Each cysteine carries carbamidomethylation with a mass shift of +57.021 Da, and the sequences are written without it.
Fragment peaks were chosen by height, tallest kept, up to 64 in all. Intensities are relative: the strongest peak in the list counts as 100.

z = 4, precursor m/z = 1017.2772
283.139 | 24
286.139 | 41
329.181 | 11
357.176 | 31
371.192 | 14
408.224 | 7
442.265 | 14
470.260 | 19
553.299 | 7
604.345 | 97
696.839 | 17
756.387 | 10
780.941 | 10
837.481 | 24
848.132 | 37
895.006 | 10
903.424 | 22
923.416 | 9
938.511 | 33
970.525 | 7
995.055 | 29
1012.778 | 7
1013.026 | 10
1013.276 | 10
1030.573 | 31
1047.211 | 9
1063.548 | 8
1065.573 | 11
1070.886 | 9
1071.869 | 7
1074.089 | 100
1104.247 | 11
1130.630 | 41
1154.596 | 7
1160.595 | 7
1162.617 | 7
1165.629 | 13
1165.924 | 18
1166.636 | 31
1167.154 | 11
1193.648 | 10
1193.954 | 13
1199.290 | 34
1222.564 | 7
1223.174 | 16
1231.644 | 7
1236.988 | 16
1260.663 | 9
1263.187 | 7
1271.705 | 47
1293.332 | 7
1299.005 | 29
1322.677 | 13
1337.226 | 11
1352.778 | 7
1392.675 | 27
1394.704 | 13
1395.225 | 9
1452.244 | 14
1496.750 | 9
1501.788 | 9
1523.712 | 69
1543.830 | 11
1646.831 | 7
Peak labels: 1074.089 y19++, 604.345 y5, 1523.712 b15, 1271.705 y23++, 286.139 b3, 1130.630 y20++, 848.132 y23+++, 1199.290 y33+++, 938.511 y16++, 1030.573 y18++, 357.176 b4, 1299.005 y36+++, 995.055 y17++, 1392.675 b14, 837.481 y14++, 283.139 internal-PNA, 903.424 b18++, 470.260 b5, 696.839 b14++, 1223.174 y22++, 1236.988 y34+++, 371.192 internal-ADAL, 1452.244 y26++, 442.265 a5, 1322.677 y37+++, 329.181 a4, 1337.226 y24++, 1065.573 y19-NH3++, 780.941 y13++, 1013.026 prec-NH3++++ M+1, 756.387 b8, 1013.276 prec-NH3++++ M+2, 1501.788 y27++, 1047.211 y28+++, 1070.886 y29+++, 1260.663 y35+++, 1063.548 b11, 1646.831 y30-NH3++, 1352.778 y11, 553.299 b6-H2O, 1154.596 b33+++, 1162.617 b12, 1012.778 prec-NH3++++, 1263.187 y23-NH3++, 408.224 y3
Suggested sequence: VADALTNAVAHVDDMPNALSALSDLHAHKLRVDPVNFK via the M+1 peak
Est. probability: 90%
Mods: none
Formula: C178H286N52O55S
Matched intensity: 83%
From protein: Hemoglobin subunit alpha (HBA1, P69905)
Precursor neutral mass: 4065.080 Da (M+1 peak)
Residues the ladder does not order: T6-A8, N17-A18, S23-D24, H26-A27, H28-D33, P34-V35, N36-K38

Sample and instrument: Sample species: Homo sapiens. Recorded for this sample: material: lung tissue; clinical group: lung adenocarcinoma tumor; method: nanoLC-MS/MS, Q Exactive Plus, data-dependent, label-free. Peptides were generated by digestion with trypsin. Fragmentation type: HCD.